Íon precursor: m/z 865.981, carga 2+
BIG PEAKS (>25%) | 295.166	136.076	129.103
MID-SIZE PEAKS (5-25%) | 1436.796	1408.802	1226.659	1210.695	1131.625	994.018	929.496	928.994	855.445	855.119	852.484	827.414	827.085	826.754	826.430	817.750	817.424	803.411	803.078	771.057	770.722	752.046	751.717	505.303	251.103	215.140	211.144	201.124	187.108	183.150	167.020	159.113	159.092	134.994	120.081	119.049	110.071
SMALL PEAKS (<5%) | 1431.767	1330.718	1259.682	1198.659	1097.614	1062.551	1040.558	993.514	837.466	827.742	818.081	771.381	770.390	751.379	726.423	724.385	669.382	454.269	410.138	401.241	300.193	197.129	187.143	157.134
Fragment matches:
mz,ion
295.166,y2
505.303,y4
1131.625,y9
1259.682,y10
1330.718,y11
1431.767,y12
187.108,b2
300.193,b3
401.241,b4
1097.614,b10
1226.659,b11
1436.796,b13
454.269,b5-H2O
159.113,a2
1198.659,a11
1408.802,a13
724.385,internal PRLMEP
136.076,imm Y
First choice: SVLTAQPRLMEPIYL
Reliability: 0.99
Could also be: -
PTMs: none | Molecular formula: C79H131N19O22S | Theoretical neutral mass: 1729.9437 Da | Share of listed intensity explained: 41% | From protein: Elongation factor 2 (EEF2, P13639) | Position in protein: 732-746 | Taxon: Homo sapiens

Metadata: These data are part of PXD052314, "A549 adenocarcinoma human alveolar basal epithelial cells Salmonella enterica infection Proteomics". Organisms in this study: Escherichia coli and Homo sapiens. The study asks whether proteasome-derived peptides act as antimicrobial defense peptides and how proteasome composition changes during bacterial infection. A549 lung epithelial cells were infected with Salmonella enterica for 1 or 4 hours in triplicate and analysed by whole-cell shotgun proteomics, peptidomics of proteasome-derived peptides (MAPP) and proteasome pull-down proteomics. Conditions of this sample: strain: A549; material: cells. Prep note: protease digestion skipped. Fragment spectra were generated by HCD and measured on Orbitrap Exploris 480.